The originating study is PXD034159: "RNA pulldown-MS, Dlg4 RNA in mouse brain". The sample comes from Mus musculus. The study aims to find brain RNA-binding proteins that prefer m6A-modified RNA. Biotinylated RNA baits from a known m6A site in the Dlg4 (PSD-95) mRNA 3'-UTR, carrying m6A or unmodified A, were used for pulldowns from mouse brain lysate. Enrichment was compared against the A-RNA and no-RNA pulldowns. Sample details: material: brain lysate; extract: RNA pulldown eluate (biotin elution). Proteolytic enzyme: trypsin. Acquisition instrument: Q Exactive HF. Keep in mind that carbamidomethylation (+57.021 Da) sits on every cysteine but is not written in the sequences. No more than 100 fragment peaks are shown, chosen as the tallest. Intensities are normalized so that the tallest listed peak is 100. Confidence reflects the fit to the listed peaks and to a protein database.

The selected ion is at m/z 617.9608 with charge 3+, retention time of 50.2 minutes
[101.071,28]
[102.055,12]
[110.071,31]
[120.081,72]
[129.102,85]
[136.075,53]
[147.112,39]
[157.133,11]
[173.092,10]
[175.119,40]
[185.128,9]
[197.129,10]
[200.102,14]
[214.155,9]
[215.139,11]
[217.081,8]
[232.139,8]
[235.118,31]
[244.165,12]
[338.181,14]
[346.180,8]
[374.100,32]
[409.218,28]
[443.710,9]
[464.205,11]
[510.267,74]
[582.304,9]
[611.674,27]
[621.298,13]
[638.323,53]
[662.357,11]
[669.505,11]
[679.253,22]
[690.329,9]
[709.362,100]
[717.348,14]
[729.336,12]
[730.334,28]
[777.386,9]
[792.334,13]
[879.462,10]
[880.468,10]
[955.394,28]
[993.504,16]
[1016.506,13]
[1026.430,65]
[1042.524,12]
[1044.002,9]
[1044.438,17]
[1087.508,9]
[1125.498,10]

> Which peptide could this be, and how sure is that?
EDM(ox)APHIYAVAQTAYR
Est. probability: 0.99

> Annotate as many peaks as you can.
709.362 = y6, 510.267 = y4, 1026.430 = b9-H2O, 638.323 = y5, 136.075 = immonium Y, 175.119 = y1, 374.100 = b3-H2O, 110.071 = immonium H, 235.118 = internal-PH, 955.394 = b8-H2O, 101.071 = immonium Q, 409.218 = y3, 679.253 = b6-H2O, 1044.438 = b9, 200.102 = internal-AQ, 338.181 = y2, 621.298 = y5-NH3, 792.334 = b7-H2O, 1042.524 = y9, 102.055 = a1, 173.092 = internal-TA, 1125.498 = b10-H2O, 880.468 = y8 isotope, 879.462 = y8, 582.304 = internal-PHIYA, 217.081 = a2, 346.180 = y6-H2O++

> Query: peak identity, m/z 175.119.
The ion observed at m/z 175.119 is y1. It represents the last residue (R), charge 1+.

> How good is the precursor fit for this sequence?
m/z (calc) = 617.9613; error = -0.8 ppm.